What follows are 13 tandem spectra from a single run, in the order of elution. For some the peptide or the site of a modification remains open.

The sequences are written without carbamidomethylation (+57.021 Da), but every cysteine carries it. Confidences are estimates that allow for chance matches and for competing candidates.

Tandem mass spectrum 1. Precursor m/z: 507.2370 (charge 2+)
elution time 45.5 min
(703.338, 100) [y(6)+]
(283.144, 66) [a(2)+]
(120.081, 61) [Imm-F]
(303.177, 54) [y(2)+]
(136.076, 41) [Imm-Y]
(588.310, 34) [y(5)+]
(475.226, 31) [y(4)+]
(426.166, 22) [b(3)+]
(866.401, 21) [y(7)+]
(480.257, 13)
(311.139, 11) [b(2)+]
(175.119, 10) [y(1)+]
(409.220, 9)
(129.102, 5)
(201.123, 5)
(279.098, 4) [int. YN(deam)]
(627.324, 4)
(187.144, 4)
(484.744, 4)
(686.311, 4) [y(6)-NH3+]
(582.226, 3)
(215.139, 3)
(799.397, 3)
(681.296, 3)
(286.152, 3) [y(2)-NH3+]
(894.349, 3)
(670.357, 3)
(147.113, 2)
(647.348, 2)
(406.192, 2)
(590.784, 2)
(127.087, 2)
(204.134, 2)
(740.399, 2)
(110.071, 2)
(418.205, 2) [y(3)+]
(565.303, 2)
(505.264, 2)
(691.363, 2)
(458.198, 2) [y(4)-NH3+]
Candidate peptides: {"FYN(deam)IGDQR": "99%"}

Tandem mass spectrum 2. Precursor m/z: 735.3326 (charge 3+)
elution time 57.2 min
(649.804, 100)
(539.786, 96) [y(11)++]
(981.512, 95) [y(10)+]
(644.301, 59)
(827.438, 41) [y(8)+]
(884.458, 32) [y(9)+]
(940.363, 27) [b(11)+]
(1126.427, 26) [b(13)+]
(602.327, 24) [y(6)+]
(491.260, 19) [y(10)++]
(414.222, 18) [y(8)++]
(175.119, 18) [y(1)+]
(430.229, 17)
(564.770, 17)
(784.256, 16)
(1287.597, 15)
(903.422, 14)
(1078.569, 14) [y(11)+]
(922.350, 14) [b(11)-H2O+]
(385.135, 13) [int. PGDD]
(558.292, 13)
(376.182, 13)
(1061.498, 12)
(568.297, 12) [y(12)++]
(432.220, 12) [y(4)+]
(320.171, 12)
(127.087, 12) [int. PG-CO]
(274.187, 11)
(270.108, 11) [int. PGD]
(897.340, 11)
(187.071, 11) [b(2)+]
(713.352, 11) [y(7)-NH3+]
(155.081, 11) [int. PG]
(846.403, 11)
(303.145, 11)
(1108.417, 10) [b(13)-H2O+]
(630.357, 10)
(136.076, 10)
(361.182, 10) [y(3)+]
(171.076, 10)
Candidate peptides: {"GEPGDDGPSGAEGPPGPQGLAGQ(deam)R": "90%"}

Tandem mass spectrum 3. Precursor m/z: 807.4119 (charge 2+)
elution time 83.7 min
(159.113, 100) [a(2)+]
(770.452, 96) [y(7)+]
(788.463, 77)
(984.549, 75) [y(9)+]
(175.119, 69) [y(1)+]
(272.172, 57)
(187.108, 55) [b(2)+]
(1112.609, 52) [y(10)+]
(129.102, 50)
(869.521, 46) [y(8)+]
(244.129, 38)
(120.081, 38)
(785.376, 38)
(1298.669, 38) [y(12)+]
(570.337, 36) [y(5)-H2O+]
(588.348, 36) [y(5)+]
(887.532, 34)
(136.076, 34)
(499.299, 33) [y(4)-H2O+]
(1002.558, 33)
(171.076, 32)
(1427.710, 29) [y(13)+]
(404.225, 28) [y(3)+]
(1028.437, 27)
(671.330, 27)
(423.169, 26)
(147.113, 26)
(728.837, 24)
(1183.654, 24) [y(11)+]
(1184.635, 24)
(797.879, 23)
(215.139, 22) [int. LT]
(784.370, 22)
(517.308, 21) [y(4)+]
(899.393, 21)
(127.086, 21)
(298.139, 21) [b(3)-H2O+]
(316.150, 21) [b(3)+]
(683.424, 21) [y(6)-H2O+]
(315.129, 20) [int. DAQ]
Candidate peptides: {"SVEDAQDVS(-h2o)LALTQR": "30%", "SVEDAQD(-h2o)VSLALTQR": "15%", "SVEDAQDVSLALT(-h2o)QR": "15%"}

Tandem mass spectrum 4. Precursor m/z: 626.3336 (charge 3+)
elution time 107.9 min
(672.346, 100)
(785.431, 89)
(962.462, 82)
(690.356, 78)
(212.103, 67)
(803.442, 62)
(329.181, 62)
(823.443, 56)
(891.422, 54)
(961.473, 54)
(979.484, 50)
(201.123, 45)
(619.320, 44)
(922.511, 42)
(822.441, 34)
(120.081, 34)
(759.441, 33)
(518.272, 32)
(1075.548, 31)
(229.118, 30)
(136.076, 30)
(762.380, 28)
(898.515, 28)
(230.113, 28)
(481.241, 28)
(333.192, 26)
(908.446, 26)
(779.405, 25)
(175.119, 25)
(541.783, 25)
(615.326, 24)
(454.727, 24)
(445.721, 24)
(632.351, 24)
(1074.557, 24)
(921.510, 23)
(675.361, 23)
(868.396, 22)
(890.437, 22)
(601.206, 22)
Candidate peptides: unidentified

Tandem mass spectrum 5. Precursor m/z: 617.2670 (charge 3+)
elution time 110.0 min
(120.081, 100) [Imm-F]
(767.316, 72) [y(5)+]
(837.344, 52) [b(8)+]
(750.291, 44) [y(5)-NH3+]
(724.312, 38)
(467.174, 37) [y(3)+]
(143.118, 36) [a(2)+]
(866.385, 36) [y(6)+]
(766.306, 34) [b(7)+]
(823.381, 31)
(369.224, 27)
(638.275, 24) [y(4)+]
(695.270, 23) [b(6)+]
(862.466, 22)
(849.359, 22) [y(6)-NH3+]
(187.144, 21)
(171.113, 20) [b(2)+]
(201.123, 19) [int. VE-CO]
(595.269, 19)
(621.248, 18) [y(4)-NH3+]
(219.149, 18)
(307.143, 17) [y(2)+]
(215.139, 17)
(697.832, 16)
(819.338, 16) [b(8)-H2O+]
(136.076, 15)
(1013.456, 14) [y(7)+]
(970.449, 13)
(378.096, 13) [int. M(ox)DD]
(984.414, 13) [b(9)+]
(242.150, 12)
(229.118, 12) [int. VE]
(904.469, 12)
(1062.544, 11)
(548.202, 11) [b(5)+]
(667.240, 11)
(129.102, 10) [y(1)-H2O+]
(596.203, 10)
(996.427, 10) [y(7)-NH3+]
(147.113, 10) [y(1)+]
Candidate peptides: {"AVM(ox)DDFAAFVEK(carb)CCK": "90%"}

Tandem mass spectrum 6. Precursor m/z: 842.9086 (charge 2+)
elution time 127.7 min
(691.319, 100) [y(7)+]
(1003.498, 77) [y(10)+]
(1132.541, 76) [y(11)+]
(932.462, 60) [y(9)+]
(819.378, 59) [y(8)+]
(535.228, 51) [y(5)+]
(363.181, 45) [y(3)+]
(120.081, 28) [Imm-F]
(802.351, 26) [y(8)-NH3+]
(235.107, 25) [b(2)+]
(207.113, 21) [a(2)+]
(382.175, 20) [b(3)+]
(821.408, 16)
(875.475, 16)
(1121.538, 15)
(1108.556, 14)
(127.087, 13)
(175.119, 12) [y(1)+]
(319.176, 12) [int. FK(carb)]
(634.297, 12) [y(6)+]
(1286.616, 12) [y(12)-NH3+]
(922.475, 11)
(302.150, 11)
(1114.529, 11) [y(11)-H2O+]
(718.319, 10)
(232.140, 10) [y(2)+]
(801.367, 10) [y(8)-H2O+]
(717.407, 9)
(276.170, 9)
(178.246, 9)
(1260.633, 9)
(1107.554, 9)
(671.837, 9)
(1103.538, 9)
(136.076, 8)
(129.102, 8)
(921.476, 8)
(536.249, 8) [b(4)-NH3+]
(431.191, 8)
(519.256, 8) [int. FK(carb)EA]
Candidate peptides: {"SFFK(carb)EALQGVGDMGR": "90%"}

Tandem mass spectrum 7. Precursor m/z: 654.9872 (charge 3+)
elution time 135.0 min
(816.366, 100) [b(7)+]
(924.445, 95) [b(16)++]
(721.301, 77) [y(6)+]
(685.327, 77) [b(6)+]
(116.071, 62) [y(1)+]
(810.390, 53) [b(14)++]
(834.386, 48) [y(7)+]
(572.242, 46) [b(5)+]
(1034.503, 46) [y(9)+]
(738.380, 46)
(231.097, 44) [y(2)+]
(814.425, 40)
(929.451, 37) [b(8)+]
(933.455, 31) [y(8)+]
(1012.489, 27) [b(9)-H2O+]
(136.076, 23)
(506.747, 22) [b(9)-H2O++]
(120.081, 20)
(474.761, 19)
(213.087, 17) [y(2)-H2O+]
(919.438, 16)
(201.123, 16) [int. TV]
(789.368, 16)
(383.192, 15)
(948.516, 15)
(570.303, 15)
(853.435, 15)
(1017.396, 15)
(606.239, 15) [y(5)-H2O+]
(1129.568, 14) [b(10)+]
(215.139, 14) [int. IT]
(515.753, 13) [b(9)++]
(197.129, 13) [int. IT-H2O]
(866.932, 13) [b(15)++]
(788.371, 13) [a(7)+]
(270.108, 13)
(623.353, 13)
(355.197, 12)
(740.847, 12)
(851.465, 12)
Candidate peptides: {"RGNEDIMITVIPEEIDP plus a sodium ion in place of a proton (+21.982 Da), site not determined": "90%"}

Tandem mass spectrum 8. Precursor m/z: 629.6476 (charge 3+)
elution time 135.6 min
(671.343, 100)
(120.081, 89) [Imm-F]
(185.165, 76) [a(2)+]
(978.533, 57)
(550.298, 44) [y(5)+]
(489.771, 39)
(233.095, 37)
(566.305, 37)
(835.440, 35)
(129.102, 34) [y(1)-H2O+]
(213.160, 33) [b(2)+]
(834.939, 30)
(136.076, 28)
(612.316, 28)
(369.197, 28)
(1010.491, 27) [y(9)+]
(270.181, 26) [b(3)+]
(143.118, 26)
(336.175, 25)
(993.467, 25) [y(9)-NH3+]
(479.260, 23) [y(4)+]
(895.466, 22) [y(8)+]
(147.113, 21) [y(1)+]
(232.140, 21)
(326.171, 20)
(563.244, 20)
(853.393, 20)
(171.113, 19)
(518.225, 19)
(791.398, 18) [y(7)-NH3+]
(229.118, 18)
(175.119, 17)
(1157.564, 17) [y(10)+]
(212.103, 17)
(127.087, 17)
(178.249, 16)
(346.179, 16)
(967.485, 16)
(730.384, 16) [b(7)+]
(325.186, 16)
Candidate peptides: {"VLGITDMFDSSK(carb)ANFAK": "90%"}

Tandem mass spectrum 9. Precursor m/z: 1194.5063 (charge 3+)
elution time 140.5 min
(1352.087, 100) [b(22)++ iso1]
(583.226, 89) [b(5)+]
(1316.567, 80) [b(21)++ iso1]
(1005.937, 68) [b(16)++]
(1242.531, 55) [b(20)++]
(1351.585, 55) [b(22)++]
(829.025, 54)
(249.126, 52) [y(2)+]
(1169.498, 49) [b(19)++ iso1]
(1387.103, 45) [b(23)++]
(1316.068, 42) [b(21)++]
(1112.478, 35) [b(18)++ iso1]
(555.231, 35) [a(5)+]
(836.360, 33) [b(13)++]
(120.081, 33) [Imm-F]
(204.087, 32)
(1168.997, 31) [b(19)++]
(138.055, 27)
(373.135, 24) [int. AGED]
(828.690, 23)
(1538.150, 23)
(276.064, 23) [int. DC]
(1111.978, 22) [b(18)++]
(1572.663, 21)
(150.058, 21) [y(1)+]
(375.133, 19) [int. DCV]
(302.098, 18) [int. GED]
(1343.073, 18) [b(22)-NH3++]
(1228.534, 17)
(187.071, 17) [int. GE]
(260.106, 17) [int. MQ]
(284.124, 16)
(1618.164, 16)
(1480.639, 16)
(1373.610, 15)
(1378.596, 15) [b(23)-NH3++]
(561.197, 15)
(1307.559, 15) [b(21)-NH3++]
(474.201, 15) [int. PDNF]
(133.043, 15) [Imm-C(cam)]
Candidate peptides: {"WSDGHPMQFENWRPNQPDNFFAAGEDCVVM": "90%"}

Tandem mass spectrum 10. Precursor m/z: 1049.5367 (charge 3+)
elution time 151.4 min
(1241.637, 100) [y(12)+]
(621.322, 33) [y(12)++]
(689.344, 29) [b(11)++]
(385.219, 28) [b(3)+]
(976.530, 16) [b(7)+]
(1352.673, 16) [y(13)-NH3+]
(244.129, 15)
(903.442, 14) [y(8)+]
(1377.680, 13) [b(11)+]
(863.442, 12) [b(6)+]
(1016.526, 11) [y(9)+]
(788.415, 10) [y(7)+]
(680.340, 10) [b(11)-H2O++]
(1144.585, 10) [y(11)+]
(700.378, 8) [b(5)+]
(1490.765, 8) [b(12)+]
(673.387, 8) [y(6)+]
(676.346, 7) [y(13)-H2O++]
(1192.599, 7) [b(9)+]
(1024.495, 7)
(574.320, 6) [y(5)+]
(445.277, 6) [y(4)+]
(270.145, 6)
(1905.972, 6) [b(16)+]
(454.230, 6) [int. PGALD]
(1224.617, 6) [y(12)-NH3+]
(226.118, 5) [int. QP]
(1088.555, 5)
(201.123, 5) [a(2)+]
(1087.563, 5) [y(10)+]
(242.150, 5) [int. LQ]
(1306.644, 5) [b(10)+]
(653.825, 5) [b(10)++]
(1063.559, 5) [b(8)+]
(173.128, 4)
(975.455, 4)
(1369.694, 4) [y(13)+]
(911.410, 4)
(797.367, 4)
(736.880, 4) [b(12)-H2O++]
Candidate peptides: {"DLRW(ox)LYLSENALSSLQPGALDDVENLAK": "70%"}

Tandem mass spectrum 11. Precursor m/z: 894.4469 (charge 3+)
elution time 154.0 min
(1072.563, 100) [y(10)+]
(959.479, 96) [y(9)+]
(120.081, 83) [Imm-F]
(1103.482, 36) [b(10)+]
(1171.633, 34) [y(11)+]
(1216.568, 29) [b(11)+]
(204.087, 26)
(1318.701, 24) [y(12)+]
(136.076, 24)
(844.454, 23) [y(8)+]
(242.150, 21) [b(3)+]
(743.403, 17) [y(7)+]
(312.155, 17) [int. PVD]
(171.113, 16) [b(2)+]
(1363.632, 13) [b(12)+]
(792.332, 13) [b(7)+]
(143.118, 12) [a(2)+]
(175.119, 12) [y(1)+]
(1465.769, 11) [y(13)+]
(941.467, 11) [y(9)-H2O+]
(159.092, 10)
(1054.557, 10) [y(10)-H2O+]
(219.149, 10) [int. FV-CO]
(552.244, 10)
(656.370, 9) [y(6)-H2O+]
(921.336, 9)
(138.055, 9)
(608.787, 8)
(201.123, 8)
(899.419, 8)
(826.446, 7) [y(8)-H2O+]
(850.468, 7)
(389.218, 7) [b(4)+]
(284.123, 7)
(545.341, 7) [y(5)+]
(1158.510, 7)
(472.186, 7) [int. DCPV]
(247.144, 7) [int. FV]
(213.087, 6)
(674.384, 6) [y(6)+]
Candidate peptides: {"AVAFQDCPVDLFFVLDTS(-h2o)ESVALR": "75%", "AVAFQDCPVDLFFVLDTSE(-h2o)SVALR": "10%"}

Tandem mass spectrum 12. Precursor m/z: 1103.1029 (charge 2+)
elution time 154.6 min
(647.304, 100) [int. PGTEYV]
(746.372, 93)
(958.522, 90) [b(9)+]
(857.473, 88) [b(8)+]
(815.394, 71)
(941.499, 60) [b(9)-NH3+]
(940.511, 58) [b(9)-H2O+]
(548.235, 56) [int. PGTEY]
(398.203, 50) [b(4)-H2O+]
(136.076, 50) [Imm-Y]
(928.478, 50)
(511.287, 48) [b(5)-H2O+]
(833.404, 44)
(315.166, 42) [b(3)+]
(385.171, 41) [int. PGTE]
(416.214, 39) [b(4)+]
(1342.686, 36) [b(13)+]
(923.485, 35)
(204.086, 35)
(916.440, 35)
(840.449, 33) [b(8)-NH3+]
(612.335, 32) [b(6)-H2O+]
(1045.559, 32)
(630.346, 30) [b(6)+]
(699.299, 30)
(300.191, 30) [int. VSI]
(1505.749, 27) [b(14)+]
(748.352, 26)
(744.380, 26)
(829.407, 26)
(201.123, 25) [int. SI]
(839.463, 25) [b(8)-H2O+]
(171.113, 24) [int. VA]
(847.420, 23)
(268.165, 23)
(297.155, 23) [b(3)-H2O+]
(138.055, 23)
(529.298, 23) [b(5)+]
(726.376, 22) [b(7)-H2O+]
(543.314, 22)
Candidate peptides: {"NSITLTNLTPGTEYVVSIVAL": "90%"}

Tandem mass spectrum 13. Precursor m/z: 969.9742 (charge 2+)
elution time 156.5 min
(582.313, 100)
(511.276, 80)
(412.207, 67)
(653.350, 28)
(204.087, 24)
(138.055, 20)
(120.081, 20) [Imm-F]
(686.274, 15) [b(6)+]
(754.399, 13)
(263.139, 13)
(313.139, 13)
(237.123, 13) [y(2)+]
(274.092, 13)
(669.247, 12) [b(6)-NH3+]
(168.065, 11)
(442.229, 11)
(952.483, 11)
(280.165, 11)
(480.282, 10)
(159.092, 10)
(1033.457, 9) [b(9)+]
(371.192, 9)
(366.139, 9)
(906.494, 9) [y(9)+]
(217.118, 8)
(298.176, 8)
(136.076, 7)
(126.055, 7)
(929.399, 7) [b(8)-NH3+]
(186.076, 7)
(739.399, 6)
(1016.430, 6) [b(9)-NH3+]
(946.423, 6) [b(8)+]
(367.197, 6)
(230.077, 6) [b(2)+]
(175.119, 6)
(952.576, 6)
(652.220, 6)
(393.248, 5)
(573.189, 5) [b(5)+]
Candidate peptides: {"NDNDNIFLSPLSISTAFA": "90%"}

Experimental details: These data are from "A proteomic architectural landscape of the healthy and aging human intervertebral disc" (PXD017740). This sample is of Homo sapiens origin. Spatial proteomics of human lumbar intervertebral discs from a young and an aged cadaver, sampling 11 locations (outer and inner annulus fibrosus, nucleus pulposus and transition zone) across three disc levels to build a reference proteome and describe age-related changes. The sample: material: intervertebral disc; extract: 4M guanidine hydrochloride extract, tryptic peptides; fraction: high pH reversed-phase fraction 2. Peptides were generated by digestion with trypsin. Which instrument and fragmentation? Orbitrap Fusion Lumos and HCD.